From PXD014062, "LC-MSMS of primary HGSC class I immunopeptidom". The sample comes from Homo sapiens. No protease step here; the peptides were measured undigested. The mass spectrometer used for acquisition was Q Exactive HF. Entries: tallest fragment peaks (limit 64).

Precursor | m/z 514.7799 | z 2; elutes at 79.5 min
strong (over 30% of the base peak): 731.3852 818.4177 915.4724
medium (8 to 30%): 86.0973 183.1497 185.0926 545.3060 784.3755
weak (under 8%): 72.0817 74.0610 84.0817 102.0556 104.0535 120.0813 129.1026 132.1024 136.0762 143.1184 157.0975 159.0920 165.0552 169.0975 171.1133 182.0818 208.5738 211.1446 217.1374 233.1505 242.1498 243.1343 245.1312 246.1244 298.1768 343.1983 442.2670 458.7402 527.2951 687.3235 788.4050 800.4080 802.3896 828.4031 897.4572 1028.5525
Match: LPSWGRAEL (almost certain, 99%)
Modifications: none | Elemental formula: C47H73N13O13 | Theoretical neutral mass: 1027.5451 Da | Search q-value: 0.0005 | From protein: E3 ubiquitin-protein ligase RNF31 (RNF31, Q96EP0) | Protein's organism: Homo sapiens | Measured neutral mass: 1027.545 Da
Annotated peaks: 132.1024 y1 | 545.3060 y5 | 731.3852 y6 | 818.4177 y7 | 915.4724 y8 | 211.1446 b2 | 298.1768 b3 | 897.4572 b8 | 243.1343 y2-H2O | 527.2951 y5-H2O | 800.4080 y7-H2O | 183.1497 a2 | 1028.5525 prec | 157.0975 internal-PS-CO | 185.0926 internal-PS | 86.0973 imm. L/I | 102.0556 imm. E | 159.0920 imm. W